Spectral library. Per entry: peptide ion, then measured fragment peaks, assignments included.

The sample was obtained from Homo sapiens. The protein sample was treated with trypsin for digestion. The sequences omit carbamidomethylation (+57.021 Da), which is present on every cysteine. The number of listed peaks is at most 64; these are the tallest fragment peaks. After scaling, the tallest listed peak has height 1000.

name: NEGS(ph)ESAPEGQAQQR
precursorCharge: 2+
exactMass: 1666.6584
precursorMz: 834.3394
peakList:
  - [431.237, 13, "y(3)"]
  - [499.180, 17, "b(5)-H3PO4"]
  - [502.275, 28, "y(4)"]
  - [586.212, 14, "b(6)-H3PO4"]
  - [597.155, 12, "b(5)"]
  - [639.238, 32]
  - [640.225, 15]
  - [657.249, 63, "b(7)-H3PO4"]
  - [663.806, 12, "y(13)-H3PO4++"]
  - [666.174, 13, "b(6)-H2O"]
  - [684.188, 31, "b(6)"]
  - [687.355, 32, "y(6)"]
  - [737.214, 52, "b(7)-H2O"]
  - [756.226, 12]
  - [756.238, 11]
  - [825.831, 24, "p-NH3++"]
  - [913.450, 250, "y(8)"]
  - [913.488, 12]
  - [981.321, 18, "b(9)"]
  - [984.488, 33, "y(9)"]
  - [1071.516, 22, "y(10)"]
  - [1424.580, 18, "y(13)"]
  - [1551.678, 23]
  - [1569.692, 236]
  - [1651.641, 18]
  - [1667.668, 1000, "p"]
  - [1667.738, 30]
Match probability: 0.99